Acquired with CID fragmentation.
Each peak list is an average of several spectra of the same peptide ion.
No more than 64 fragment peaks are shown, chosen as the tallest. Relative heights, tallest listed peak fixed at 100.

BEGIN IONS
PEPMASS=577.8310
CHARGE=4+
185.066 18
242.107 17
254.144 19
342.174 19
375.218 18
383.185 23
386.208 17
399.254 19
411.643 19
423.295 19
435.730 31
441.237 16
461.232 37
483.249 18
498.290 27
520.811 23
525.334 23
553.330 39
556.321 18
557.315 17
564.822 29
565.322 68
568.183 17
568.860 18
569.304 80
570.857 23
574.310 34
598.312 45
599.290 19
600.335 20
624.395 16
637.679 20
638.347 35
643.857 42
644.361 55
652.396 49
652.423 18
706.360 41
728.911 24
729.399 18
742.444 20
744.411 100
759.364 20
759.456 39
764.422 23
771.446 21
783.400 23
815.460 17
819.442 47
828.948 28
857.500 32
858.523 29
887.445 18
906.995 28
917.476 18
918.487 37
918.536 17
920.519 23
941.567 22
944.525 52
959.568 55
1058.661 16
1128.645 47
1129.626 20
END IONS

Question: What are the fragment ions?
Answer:
  375.218 y3 +DLK
  569.304 y5 +GH
  706.360 y6 +H
  819.442 y7 +L
  918.487 y8 +V
  1128.645 y10 +PL
  564.822 y10++
  600.335 y11++ +A
  643.857 y12++ +S
  728.911 y14++ +GI
  764.422 y15++ +A
  828.948 y16++ +E
  906.995 y18++ +GV
  399.254 b4
  553.330 b6 +PG
  652.396 b7 +V
  556.321 y10-NH3++
  525.334 a6
  624.395 a7
  242.107 internal-SPG
  254.144 internal-PGV
  383.185 internal-PGVE
  423.295 internal-PLVL
  644.361 y12++ iso1

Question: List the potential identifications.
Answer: IVVSPGVEAGISAPLVLHGHDLK, probability 99%

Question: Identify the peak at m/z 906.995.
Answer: The identity of the m/z 906.995 peak is y18++: the last 18 residues (GVEAGISAPLVLHGHDLK), charge 2+.

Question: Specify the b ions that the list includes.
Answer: b4, b6 and b7.

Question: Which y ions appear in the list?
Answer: y3, y5, y6, y7, y8, y10, y11, y12, y14, y15, y16 and y18.